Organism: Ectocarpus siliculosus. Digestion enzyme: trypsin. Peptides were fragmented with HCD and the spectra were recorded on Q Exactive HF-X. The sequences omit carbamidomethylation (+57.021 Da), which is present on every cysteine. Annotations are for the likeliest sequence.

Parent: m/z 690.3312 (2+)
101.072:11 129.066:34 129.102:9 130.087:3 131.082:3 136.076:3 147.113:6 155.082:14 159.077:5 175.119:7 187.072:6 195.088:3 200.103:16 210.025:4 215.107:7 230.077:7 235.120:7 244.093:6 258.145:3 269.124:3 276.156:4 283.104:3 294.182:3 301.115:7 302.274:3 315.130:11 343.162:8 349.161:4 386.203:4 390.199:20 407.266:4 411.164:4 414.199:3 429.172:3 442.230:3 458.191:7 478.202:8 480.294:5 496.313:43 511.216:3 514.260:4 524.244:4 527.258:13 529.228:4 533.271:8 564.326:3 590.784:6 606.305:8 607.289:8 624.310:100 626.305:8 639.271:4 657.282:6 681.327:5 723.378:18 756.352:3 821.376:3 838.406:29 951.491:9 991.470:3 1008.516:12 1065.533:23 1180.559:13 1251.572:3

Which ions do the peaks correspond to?
624.31 = y5; 129.07 = b2; 838.41 = y7; 1065.53 = y10; 390.20 = y3; 723.38 = y6; 200.10 = b3; 527.26 = y4; 1180.56 = y11; 1008.52 = y9; 315.13 = b4; 101.07 = a2; 129.10 = y1-H2O; 951.49 = y8; 343.16 = int DGGL; 478.20 = int PHNE; 533.27 = y10++; 606.31 = y5-H2O; 607.29 = y5-NH3; 626.31 = y12++; 301.12 = int ADGG; 235.12 = int PH; 230.08 = int DGG; 590.78 = y11++; 657.28 = b8; 147.11 = y1; 244.09 = int NE; 187.07 = int AD; 159.08 = int AD-CO; 681.33 = precursor-H2O++; 524.24 = b7-H2O; 349.16 = int PHN; 276.16 = y2; 411.16 = b6-H2O; 639.27 = b8-H2O; 429.17 = b6; 756.35 = b9; 258.15 = y2-H2O; 821.38 = y7-NH3; 130.09 = y1-NH3

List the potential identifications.
GAADGGLDVPHNEK (very high, 99%)

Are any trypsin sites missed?
No missed cleavages.